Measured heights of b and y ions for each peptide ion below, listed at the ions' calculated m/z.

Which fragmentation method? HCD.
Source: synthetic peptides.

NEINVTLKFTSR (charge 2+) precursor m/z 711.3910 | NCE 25
> 175.119;18 (y1)
> 244.093;90 (b2)
> 262.151;5 (y2)
> 357.177;52 (b3)
> 363.199;13 (y3)
> 471.220;24 (b4)
> 510.267;33 (y4)
> 533.306;23 (y9²⁺)
> 570.288;22 (b5)
> 589.848;100 (y10²⁺)
> 638.362;29 (y5)
> 654.370;29 (y11²⁺)
> 751.446;21 (y6)
> 852.494;85 (y7)
> 951.562;33 (y8)
> 1059.583;6 (b9)
> 1065.605;95 (y9)
> 1178.689;26 (y10)

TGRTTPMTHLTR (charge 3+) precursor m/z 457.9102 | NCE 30
> 159.076;3 (b2)
> 175.119;30 (y1)
> 259.140;11 (b5²⁺)
> 263.658;75 (y4²⁺)
> 276.167;33 (y2)
> 307.666;48 (b6²⁺)
> 314.182;30 (y5²⁺)
> 315.178;7 (b3)
> 373.187;7 (b7²⁺)
> 389.251;95 (y3)
> 416.225;3 (b4)
> 423.711;3 (b8²⁺)
> 428.229;28 (y7²⁺)
> 478.753;2 (y8²⁺)
> 492.240;13 (b9²⁺)
> 517.273;61 (b5)
> 526.310;100 (y4)
> 548.782;3 (b10²⁺)
> 599.306;2 (b11²⁺)
> 627.357;79 (y5)
> 635.838;3 (y11²⁺)
> 745.366;49 (b7)
> 758.398;21 (y6)
> 846.414;39 (b8)
> 855.451;11 (y7)

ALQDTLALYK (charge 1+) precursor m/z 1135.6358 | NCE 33
> 147.113;11 (y1)
> 185.128;17 (b2)
> 310.176;37 (y2)
> 313.187;20 (b3)
> 423.260;39 (y3)
> 428.214;33 (b4)
> 494.297;82 (y4)
> 529.262;71 (b5)
> 607.381;24 (y5)
> 642.346;59 (b6)
> 708.429;36 (y6)
> 713.383;100 (b7)
> 823.456;16 (y7)
> 826.467;27 (b8)
> 951.515;18 (y8)
> 989.530;10 (b9)

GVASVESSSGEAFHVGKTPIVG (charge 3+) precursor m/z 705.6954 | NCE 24
> 157.097;25 (b2)
> 175.108;3 (y2)
> 228.134;20 (b3)
> 315.166;15 (b4)
> 385.245;10 (y4)
> 414.235;8 (b5)
> 486.292;2 (y5)
> 543.277;5 (b6)
> 563.324;2 (y11²⁺)
> 630.309;5 (b7)
> 656.356;11 (y13²⁺)
> 671.409;7 (y7)
> 699.872;15 (y14²⁺)
> 743.388;24 (y15²⁺)
> 770.477;3 (y8)
> 786.904;57 (y16²⁺)
> 851.426;100 (y17²⁺)
> 900.960;31 (y18²⁺)
> 907.536;5 (y9)
> 944.476;36 (y19²⁺)
> 979.995;29 (y20²⁺)
> 1054.604;1 (y10)

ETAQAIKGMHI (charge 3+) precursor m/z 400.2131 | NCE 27
> 132.102;37 (y1)
> 231.098;3 (b2)
> 269.161;22 (y2)
> 293.163;24 (y5²⁺)
> 349.705;17 (y6²⁺)
> 385.223;64 (y7²⁺)
> 449.252;37 (y8²⁺)
> 457.223;38 (y4)
> 484.771;100 (y9²⁺)
> 585.318;49 (y5)
> 698.402;14 (y6)
> 769.439;29 (y7)

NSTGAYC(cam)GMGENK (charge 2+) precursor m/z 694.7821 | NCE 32
> 147.113;10 (y1)
> 202.082;42 (b2)
> 261.156;25 (y2)
> 303.130;5 (b3)
> 360.151;5 (b4)
> 390.198;9 (y3)
> 431.188;7 (b5)
> 447.220;43 (y4)
> 479.691;12 (y8²⁺)
> 578.260;13 (y5)
> 594.252;4 (b6)
> 635.282;70 (y6)
> 795.312;82 (y7)
> 958.376;88 (y8)
> 1029.413;38 (y9)
> 1086.434;100 (y10)
> 1187.482;54 (y11)

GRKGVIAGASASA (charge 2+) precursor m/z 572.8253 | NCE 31
> 177.087;100 (y2)
> 214.130;5 (b2)
> 248.124;15 (y3)
> 335.156;8 (y4)
> 341.722;9 (b7²⁺)
> 342.225;4 (b3)
> 370.232;11 (b8²⁺)
> 405.751;23 (b9²⁺)
> 449.267;70 (b10²⁺)
> 484.785;82 (b11²⁺)
> 498.315;15 (b5)
> 528.301;78 (b12²⁺)
> 534.252;9 (y7)
> 611.399;41 (b6)
> 682.436;38 (b7)
> 739.457;15 (b8)
> 810.494;56 (b9)
> 897.526;35 (b10)
> 968.564;62 (b11)

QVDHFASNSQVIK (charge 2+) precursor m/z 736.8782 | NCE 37
> 147.113;100 (y1)
> 228.134;16 (b2)
> 260.197;74 (y2)
> 359.265;11 (y3)
> 493.720;11 (b9²⁺)
> 565.801;11 (y10²⁺)
> 627.289;11 (b5)
> 698.326;16 (b6)
> 775.431;16 (y7)
> 846.468;32 (y8)
> 986.433;32 (b9)
> 993.536;37 (y9)
> 1114.491;16 (b10)
> 1213.560;11 (b11)

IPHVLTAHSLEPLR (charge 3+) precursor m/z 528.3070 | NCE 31
> 175.119;17 (y1)
> 211.144;28 (b2)
> 348.203;6 (b3)
> 385.256;42 (y3)
> 426.240;36 (y7²⁺)
> 435.253;8 (b8²⁺)
> 447.271;11 (b4)
> 461.759;11 (y8²⁺)
> 478.769;8 (b9²⁺)
> 512.283;19 (y9²⁺)
> 514.298;33 (y4)
> 568.825;42 (y10²⁺)
> 618.359;69 (y11²⁺)
> 627.382;42 (y5)
> 686.888;64 (y12²⁺)
> 714.414;100 (y6)
> 851.473;14 (y7)
> 922.510;8 (y8)
> 1023.558;14 (y9)
> 1136.642;22 (y10)

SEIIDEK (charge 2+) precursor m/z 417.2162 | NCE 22
> 147.113;3 (y1)
> 217.082;56 (b2)
> 276.155;15 (y2)
> 309.179;4 (y5²⁺)
> 330.166;10 (b3)
> 391.182;14 (y3)
> 443.250;2 (b4)
> 504.266;35 (y4)
> 558.277;1 (b5)
> 617.350;100 (y5)
> 746.393;4 (y6)